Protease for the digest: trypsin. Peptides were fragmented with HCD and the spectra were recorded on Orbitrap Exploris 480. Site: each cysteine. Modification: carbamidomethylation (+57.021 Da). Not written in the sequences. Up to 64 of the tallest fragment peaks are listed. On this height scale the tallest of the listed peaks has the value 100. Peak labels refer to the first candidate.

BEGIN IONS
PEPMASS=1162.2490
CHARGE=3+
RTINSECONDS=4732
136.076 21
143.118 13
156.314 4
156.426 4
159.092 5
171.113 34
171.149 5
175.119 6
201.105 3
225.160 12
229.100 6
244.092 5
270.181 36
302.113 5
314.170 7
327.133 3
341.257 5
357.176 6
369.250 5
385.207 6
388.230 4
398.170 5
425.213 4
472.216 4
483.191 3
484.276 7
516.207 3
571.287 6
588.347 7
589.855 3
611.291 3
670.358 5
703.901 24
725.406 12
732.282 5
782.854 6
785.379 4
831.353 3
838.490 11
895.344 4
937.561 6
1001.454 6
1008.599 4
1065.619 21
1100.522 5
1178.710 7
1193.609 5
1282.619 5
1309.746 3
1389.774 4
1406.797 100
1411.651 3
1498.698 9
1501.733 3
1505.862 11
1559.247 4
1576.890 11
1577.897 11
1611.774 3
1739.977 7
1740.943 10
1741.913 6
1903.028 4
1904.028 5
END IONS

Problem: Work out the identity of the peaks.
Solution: 175.119 -> y1; 388.230 -> y3; 588.347 -> y5; 725.406 -> y6; 838.490 -> y7; 937.561 -> y8; 1008.599 -> y9; 1065.619 -> y10; 1178.710 -> y11; 589.855 -> y11^2; 1309.746 -> y12; 1406.797 -> y13; 703.901 -> y13^2; 1505.862 -> y14; 1576.890 -> y15; 1739.977 -> y16; 1903.028 -> y17; 171.113 -> b2; 270.181 -> b3; 369.250 -> b4; 484.276 -> b5; 670.358 -> b6; 785.379 -> b7; 1001.454 -> b9; 1100.522 -> b10; 1389.774 -> y13-NH3; 143.118 -> a2; 341.257 -> a4; 201.105 -> int. PM-CO; 229.100 -> int. PM; 302.113 -> int. DW; 314.170 -> int. VVD; 327.133 -> int. YY; 385.207 -> int. AVVD; 398.170 -> int. AYY; 483.191 -> int. YM(ox)TA; 516.207 -> int. VDWD; 136.076 -> Imm-Y; 159.092 -> Imm-W; 1577.897 -> y15 13C; 1904.028 -> y17 13C

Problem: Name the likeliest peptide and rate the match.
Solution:
  VAVVDWDTDVYM(ox)TAYYAVPMIGAVLHTVNVR (0.99)